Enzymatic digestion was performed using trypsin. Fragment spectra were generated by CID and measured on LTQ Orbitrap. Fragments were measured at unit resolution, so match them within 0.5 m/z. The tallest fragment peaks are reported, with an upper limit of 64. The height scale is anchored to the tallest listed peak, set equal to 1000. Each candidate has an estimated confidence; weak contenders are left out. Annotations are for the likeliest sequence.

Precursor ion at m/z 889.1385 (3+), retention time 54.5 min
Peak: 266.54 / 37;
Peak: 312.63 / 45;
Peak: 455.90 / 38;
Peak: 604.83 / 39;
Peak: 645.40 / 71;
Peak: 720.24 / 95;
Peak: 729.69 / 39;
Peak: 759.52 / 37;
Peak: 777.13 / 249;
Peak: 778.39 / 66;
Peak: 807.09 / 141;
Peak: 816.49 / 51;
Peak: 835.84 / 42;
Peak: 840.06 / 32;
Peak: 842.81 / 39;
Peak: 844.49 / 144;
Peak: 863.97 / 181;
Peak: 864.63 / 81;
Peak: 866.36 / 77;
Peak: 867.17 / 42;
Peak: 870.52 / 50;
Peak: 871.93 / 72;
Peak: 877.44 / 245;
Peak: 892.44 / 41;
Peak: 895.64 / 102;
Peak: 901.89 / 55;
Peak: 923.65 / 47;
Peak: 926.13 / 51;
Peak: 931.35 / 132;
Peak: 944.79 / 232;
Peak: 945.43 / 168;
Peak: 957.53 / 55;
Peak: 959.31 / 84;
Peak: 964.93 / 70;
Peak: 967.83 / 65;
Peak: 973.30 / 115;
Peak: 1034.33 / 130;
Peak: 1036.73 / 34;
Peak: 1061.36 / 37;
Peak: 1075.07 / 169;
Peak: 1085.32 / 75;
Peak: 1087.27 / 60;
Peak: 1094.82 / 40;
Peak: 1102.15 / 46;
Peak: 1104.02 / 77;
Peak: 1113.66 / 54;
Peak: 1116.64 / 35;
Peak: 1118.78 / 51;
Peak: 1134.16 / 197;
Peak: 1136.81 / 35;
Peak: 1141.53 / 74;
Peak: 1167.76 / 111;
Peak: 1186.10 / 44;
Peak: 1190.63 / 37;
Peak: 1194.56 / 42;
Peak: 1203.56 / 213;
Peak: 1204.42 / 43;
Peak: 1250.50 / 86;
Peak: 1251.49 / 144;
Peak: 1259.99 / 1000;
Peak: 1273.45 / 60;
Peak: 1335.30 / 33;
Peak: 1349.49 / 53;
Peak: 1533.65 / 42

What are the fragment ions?
y6 (720.24), y7 +G (777.13), y8 +S (863.97), y10 +GL (1034.33), y12++ +SS (604.83), y18++ (895.64), b10 (1087.27), b12 +VS (1273.45), b16++ (816.49), b19++ +GLS (944.79), b20++ +G (973.30), b22++ +TC[Carbamidomethyl] (1104.02), b25++ +QAI (1259.99), y9-H2O (959.31), b23++ or y23-H2O++ (1167.76), b24++ or y24-H2O++ (1203.56), b25-NH3++ or b25-H2O++ (1251.49)

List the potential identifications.
IKADGFDQVIVSAISSGLSGTC[Carbamidomethyl]QAIK (very strong)